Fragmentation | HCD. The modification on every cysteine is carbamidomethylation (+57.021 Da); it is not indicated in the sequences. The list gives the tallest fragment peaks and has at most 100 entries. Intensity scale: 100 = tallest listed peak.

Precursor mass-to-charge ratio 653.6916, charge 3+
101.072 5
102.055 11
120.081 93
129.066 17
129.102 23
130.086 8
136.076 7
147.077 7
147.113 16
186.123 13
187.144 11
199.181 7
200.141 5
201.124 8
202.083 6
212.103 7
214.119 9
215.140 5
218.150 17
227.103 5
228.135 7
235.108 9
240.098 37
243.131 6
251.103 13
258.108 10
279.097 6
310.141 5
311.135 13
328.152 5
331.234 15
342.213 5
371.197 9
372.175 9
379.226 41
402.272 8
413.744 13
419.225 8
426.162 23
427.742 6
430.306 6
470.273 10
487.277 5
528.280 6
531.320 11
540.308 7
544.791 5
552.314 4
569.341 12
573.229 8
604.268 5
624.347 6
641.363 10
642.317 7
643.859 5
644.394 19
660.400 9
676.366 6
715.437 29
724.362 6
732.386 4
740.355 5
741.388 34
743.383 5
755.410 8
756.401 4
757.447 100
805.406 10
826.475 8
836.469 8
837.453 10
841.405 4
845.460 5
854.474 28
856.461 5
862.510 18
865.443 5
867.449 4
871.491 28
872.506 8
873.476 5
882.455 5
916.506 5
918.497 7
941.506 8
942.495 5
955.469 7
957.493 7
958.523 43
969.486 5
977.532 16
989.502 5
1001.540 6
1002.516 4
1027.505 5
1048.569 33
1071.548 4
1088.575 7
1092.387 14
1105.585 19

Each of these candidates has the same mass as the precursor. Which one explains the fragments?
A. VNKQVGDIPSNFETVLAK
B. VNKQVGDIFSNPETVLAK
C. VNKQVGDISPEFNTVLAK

Option B, VNKQVGDIFSNPETVLAK.

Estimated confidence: 99%
Labelled peaks:
ion	m/z
immonium Q	101.072
immonium E	102.055
immonium F	120.081
y1-H2O	129.102
y1-NH3	130.086
y1	147.113
a2	186.123
y2-H2O	200.141
y2-NH3	201.124
int SN	202.083
int NP	212.103
b2	214.119
y2	218.150
int PE	227.103
int QV	228.135
int FS	235.108
int PET-H2O	310.141
int PET	328.152
y3	331.234
b3	342.213
b7(2+)	371.197
y7(2+)	379.226
b8-NH3(2+)	419.225
b8(2+)	427.742
y4	430.306
b4	470.273
b10(2+)	544.791
b5-NH3	552.314
b5	569.341
y6	660.400
b7-NH3	724.362
b7	741.388
y7	757.447
a8	826.475
b8-H2O	836.469
b8-NH3	837.453
b8	854.474
y8	871.491
y16(2+)	873.476
y9	958.523
b9	1001.540
b10-NH3	1071.548
b10	1088.575
y10	1105.585